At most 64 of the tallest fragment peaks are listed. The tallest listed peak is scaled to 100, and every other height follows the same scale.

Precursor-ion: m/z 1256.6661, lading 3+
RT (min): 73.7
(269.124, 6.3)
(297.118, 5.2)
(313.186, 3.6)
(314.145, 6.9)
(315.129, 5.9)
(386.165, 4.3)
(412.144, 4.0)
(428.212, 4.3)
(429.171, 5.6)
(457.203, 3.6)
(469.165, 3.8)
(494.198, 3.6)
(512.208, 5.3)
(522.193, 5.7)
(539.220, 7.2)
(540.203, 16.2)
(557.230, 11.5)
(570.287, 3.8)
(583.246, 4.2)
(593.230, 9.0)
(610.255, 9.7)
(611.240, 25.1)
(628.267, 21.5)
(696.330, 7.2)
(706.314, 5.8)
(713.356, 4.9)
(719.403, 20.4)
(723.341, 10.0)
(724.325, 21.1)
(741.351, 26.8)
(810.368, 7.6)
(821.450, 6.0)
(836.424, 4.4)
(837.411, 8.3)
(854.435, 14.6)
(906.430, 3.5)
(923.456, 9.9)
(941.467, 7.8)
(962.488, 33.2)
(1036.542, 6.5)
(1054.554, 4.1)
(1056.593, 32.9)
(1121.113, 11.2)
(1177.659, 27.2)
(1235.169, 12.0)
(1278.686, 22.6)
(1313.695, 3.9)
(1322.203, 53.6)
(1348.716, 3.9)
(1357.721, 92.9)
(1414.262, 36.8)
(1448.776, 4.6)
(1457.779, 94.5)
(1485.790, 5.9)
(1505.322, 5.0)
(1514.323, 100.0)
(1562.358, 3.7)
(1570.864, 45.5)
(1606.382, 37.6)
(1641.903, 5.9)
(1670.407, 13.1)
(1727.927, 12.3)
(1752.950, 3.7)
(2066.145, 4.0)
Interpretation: GNAADGAAILSIASSDIEPFLIRPLVVDQDTLATSAR
Certainty: confident, 98%
Lower-ranked matches: none in contention
PTMs: none | Formula: C164H271N45O56 | Intensity explained: 92% | Cleavages seen: 18 of 36 | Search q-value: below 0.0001 | Protein: LysM peptidoglycan-binding domain-containing protein (H16_A3701, Q0K5G4) | Protein's organism: Cupriavidus necator | Measured neutral mass: 3766.976 Da | Residues whose order the peaks leave open: G1-A4, G6-A7, P19-I22, P24-D28, Q29-D30, T31-R37
Fragment ions: y7 (719.403), y9 (962.488), y14 (1485.790), y15 (1641.903), y15 2+ (821.450), y19 2+ (1056.593), y20 2+ (1121.113), y21 2+ (1177.659), y22 2+ (1235.169), y23 2+ (1278.686), y24 2+ (1322.203), y25 2+ (1357.721), y26 2+ (1414.262), y27 2+ (1457.779), y28 2+ (1514.323), y29 2+ (1570.864), y30 2+ (1606.382), y32 2+ (1670.407), y33 2+ (1727.927), b4 (314.145), b5 (429.171), b7 (557.230), b8 (628.267), b9 (741.351), b10 (854.435), b11 (941.467), b12 (1054.554), y24-NH3 2+ (1313.695), y25-H2O 2+ (1348.716), y27-H2O 2+ (1448.776), y28-H2O 2+ (1505.322), y29-NH3 2+ (1562.358), b4-NH3 (297.118), b5-NH3 (412.144), b6-NH3 (469.165), b7-H2O (539.220), b7-NH3 (540.203), b8-H2O (610.255), b8-NH3 (611.240), b9-H2O (723.341), b9-NH3 (724.325), b10-H2O (836.424), b10-NH3 (837.411), b11-H2O (923.456), b12-H2O (1036.542), a9 (713.356), int(GAAI) (313.186), int(AADG) (315.129)

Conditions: Taxon: Cupriavidus necator H16. The proteins were cleaved with trypsin. Instrument: Q Exactive HF, HCD.